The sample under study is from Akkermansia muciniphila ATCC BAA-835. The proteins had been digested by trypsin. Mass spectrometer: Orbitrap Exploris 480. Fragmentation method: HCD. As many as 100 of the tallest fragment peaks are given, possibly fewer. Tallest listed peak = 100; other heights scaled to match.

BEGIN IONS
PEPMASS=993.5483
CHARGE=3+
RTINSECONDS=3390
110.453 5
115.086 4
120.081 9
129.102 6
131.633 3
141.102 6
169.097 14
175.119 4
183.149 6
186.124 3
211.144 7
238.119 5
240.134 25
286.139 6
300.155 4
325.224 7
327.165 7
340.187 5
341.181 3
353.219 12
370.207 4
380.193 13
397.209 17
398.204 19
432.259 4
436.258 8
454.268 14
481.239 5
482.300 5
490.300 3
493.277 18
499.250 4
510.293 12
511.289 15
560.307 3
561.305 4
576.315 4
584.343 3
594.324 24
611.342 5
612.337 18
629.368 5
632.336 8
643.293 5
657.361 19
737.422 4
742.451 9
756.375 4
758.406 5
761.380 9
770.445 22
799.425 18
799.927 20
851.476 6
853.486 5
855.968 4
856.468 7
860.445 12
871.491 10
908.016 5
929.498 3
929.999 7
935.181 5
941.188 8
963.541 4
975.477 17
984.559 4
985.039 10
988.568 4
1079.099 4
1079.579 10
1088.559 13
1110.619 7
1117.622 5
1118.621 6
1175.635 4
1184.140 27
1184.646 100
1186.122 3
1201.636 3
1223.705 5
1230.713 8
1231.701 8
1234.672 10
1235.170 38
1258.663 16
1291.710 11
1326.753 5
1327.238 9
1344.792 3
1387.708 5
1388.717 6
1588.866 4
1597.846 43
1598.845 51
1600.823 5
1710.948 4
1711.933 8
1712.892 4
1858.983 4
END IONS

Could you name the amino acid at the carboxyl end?
R (arginine).

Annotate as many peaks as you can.
120.081 is immonium F, 175.119 is y1, 238.119 is b3-18, 240.134 is internal-PAA, 300.155 is internal-LGE, 327.165 is b4, 340.187 is internal-PLE, 341.181 is internal-TPAA, 353.219 is internal-PAAL, 370.207 is a5, 380.193 is b5-18, 397.209 is internal-PLGE, 398.204 is b5, 432.259 is y3, 454.268 is internal-PAALT, 493.277 is b6-18, 510.293 is internal-PLGEL, 511.289 is b6, 561.305 is y4, 584.343 is a7, 594.324 is b7-18, 612.337 is b7, 632.336 is y5, 657.361 is internal-PLGELF, 761.380 is y6, 799.425 is y14^2, 799.927 is y14^2 isotope, 855.968 is y15^2, 856.468 is y15^2 isotope, 860.445 is y7, 929.498 is y16^2, 975.477 is y8, 1088.559 is y9, 1175.635 is y21-17^2, 1184.140 is y21^2, 1201.636 is y10, 1234.672 is y22^2, 1258.663 is y11, 1387.708 is y12, 1388.717 is y12 isotope, 1597.846 is y14, 1598.845 is y14 isotope, 1710.948 is y15

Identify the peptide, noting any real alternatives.
  GTPAALTPLGELFLPLEGLIDVEAEKER (90%)

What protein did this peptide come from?
Valine--tRNA ligase (valS, B2UMS7), residues 805 to 832.

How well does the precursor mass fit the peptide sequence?
The calculated value is m/z 993.5410, and the resulting error is +7.3 ppm.